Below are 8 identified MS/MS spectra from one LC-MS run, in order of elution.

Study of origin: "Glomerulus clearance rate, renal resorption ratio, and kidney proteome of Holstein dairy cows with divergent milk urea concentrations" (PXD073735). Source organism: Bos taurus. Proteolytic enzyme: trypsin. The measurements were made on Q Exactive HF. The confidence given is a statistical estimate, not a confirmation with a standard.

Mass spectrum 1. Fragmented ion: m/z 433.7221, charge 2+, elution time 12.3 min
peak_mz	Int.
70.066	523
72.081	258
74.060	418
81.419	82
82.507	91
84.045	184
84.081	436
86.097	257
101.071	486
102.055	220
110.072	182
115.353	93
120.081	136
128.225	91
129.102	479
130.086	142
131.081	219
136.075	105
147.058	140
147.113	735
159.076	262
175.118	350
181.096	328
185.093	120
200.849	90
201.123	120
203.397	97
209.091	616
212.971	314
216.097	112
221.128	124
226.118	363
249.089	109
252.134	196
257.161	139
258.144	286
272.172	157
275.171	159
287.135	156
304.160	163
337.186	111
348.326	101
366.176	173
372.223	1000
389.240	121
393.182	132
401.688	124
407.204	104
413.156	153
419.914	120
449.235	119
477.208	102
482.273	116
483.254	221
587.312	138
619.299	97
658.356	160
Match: (pyro)-QPASQPQK
Reliability: 99%
Matched peaks: [(147.11, "y1"), (275.17, "y2"), (372.22, "y3"), (587.31, "y5"), (658.36, "y6"), (209.09, "b2"), (129.10, "y1-H2O"), (130.09, "y1-NH3"), (257.16, "y2-H2O"), (258.14, "y2-NH3"), (482.27, "y4-H2O"), (483.25, "y4-NH3"), (477.21, "b5-H2O"), (84.05, "a1"), (181.10, "a2"), (252.13, "a3"), (287.14, "internal ASQ"), (70.07, "immonium P"), (84.08, "immonium K-NH3"), (101.07, "immonium Q")]

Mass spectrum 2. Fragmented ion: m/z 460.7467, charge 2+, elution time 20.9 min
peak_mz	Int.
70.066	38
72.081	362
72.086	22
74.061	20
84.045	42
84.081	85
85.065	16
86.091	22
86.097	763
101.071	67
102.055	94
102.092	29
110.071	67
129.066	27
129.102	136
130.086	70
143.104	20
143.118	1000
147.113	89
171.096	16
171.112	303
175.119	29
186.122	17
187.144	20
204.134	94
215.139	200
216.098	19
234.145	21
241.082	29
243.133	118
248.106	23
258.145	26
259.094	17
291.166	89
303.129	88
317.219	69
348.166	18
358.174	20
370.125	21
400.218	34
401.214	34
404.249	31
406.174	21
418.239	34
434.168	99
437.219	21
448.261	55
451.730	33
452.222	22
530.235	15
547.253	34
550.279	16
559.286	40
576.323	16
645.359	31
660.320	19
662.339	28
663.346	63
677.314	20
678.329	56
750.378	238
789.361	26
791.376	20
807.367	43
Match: AVSSQMIGK
Reliability: 99%
Matched peaks: [(147.11, "y1"), (204.13, "y2"), (317.22, "y3"), (448.26, "y4"), (576.32, "y5"), (663.35, "y6"), (750.38, "y7"), (171.11, "b2"), (258.15, "b3"), (129.10, "y1-H2O"), (130.09, "y1-NH3"), (186.12, "y2-H2O"), (559.29, "y5-NH3"), (143.12, "a2"), (216.10, "internal SQ"), (303.13, "internal SSQ"), (434.17, "internal SSQM"), (72.08, "immonium V"), (84.05, "immonium Q-NH3"), (84.08, "immonium K-NH3"), (86.10, "immonium L/I"), (101.07, "immonium Q")]

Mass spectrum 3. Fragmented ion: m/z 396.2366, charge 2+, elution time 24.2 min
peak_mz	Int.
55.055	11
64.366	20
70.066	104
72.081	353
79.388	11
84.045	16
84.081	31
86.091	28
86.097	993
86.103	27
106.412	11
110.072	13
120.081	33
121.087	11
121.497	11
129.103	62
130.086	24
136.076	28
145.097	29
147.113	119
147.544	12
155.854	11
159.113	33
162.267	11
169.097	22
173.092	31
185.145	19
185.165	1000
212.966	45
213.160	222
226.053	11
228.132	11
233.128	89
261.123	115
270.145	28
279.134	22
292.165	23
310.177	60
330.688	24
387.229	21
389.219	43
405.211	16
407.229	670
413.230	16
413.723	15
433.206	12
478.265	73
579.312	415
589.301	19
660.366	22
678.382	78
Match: LVTAPYK
Reliability: 99%
Matched peaks: [(147.11, "y1"), (310.18, "y2"), (407.23, "y3"), (478.27, "y4"), (579.31, "y5"), (678.38, "y6"), (213.16, "b2"), (129.10, "y1-H2O"), (130.09, "y1-NH3"), (292.17, "y2-H2O"), (389.22, "y3-H2O"), (660.37, "y6-H2O"), (330.69, "y6-H2O++"), (185.17, "a2"), (387.23, "precursor-H2O++"), (145.10, "internal TA-CO"), (169.10, "internal AP"), (173.09, "internal TA"), (233.13, "internal PY-CO"), (261.12, "internal PY"), (270.15, "internal TAP"), (433.21, "internal TAPY"), (70.07, "immonium P"), (72.08, "immonium V"), (84.08, "immonium K-NH3"), (86.10, "immonium L/I"), (136.08, "immonium Y")]

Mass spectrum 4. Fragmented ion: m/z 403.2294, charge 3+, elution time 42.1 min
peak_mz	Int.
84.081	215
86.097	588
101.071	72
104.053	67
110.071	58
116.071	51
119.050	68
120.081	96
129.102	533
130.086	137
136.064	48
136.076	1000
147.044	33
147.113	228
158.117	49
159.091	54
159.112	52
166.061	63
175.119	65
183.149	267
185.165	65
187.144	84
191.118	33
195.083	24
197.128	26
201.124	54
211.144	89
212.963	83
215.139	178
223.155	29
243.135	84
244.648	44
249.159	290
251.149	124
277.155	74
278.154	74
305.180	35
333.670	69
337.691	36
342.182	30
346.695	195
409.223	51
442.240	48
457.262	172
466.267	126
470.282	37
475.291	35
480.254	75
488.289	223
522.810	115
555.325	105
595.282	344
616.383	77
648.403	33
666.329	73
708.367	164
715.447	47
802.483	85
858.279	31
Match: YLESVKPLMK
Reliability: 99%
Matched peaks: [(147.11, "y1"), (278.15, "y2"), (488.29, "y4"), (244.65, "y4++"), (616.38, "y5"), (715.45, "y6"), (802.48, "y7"), (466.27, "y8++"), (522.81, "y9++"), (277.16, "b2"), (409.22, "b7++"), (129.10, "y1-H2O"), (130.09, "y1-NH3"), (470.28, "y4-H2O"), (249.16, "a2"), (183.15, "internal PL-CO"), (211.14, "internal PL"), (215.14, "internal LE-CO"), (243.14, "internal LE"), (342.18, "internal PLM"), (84.08, "immonium K-NH3"), (86.10, "immonium L/I"), (104.05, "immonium M"), (136.08, "immonium Y")]

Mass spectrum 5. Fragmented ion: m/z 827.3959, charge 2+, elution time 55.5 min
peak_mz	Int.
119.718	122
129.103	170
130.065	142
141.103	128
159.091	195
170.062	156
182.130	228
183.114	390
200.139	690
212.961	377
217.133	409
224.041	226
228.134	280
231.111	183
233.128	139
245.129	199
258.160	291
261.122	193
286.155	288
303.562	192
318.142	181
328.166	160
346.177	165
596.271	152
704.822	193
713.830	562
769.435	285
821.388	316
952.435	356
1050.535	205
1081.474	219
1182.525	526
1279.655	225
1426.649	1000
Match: QVPFTEMSEESITR
Reliability: 90%
Matched peaks: [(821.39, "y7"), (952.44, "y8"), (1081.47, "y9"), (1182.53, "y10"), (1426.65, "y12"), (713.83, "y12++"), (228.13, "b2"), (258.16, "y2-H2O"), (704.82, "y12-H2O++"), (200.14, "a2"), (217.13, "internal PF-CO"), (245.13, "internal PF")]

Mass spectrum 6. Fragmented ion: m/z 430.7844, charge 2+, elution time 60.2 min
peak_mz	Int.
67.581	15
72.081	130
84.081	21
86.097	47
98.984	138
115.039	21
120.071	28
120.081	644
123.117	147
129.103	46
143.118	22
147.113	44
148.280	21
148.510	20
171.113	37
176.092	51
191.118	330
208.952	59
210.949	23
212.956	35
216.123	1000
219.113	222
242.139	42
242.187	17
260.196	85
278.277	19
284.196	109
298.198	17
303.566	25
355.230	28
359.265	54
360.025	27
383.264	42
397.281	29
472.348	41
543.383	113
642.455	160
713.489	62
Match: FAVALVLK
Reliability: 99%
Matched peaks: [(147.11, "y1"), (260.20, "y2"), (359.27, "y3"), (472.35, "y4"), (543.38, "y5"), (642.46, "y6"), (713.49, "y7"), (219.11, "b2"), (129.10, "y1-H2O"), (242.19, "y2-H2O"), (191.12, "a2"), (143.12, "internal AV-CO"), (171.11, "internal AV"), (284.20, "internal VAL"), (355.23, "internal AVAL"), (383.26, "internal VALV"), (397.28, "internal ALVL"), (72.08, "immonium V"), (84.08, "immonium K-NH3"), (86.10, "immonium L/I"), (120.08, "immonium F")]

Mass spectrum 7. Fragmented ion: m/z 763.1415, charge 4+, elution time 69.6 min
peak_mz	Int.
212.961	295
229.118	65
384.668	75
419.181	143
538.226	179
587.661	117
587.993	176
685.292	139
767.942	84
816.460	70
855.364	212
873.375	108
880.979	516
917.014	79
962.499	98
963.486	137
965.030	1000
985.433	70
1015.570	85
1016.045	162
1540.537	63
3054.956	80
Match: HEEAAFTSFTPAPEETPRPVPYPPLLR
Reliability: 90%
Matched peaks: [(767.94, "y13++"), (880.98, "y15++"), (587.66, "y15+++"), (965.03, "y17++"), (1015.57, "y18++"), (538.23, "b5"), (685.29, "b6"), (873.38, "b8"), (384.67, "b7-H2O++"), (855.36, "b8-H2O"), (587.99, "y15+++ iso1")]

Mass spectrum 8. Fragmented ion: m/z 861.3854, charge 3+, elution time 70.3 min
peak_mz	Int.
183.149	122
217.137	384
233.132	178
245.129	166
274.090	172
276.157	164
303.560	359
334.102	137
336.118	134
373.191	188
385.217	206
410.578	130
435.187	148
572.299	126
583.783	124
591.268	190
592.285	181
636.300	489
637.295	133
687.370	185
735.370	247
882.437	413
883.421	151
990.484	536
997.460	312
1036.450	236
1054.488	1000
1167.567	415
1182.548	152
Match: IMQSSSEVGYDAM(ox)LGDFVNM(ox)VEK
Reliability: 90%
Matched peaks: [(276.16, "y2"), (636.30, "y5"), (735.37, "y6"), (882.44, "y7"), (997.46, "y8"), (1054.49, "y9"), (1167.57, "y10"), (245.13, "b2"), (373.19, "b3"), (572.30, "y5-CH4SO"), (990.48, "y9-CH4SO"), (217.14, "a2"), (336.12, "internal GYD"), (435.19, "internal VGYD")]